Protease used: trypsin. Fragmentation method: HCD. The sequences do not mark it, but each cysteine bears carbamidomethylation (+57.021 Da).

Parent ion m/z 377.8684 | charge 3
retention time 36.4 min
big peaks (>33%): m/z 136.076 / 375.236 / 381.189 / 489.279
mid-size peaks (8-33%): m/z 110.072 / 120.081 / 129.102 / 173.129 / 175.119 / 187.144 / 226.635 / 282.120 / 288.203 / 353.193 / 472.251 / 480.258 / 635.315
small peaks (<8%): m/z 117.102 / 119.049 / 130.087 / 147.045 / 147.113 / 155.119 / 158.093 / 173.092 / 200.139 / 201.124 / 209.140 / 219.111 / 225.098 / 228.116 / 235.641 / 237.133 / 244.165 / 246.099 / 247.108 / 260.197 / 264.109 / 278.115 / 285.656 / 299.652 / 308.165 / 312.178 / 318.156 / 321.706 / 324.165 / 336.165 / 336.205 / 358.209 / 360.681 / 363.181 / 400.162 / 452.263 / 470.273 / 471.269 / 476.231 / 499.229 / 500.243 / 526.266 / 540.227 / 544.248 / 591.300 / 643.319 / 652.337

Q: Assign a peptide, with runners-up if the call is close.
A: GSHVVYNSIR [0.99]

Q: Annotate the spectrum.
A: 136.076 = Imm-Y | 381.189 = b4 | 375.236 = y3 | 489.279 = y4 | 175.119 = y1 | 282.120 = b3 | 472.251 = y4-NH3 | 480.258 = b5 | 110.072 = Imm-H | 635.315 = y5-NH3 | 288.203 = y2 | 173.129 = int SI-CO | 353.193 = a4 | 452.263 = a5 | 471.269 = y4-H2O | 652.337 = y5 | 158.093 = y1-NH3 | 264.109 = b3-H2O | 237.133 = int HV | 643.319 = b6 | 363.181 = b4-H2O | 209.140 = int HV-CO | 336.205 = int HVV | 225.098 = int SH | 324.165 = int SHV | 201.124 = int SI | 278.115 = int YN | 358.209 = y3-NH3

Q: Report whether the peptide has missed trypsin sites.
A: It has none.

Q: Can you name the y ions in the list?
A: y1, y2, y3, y4 and y5.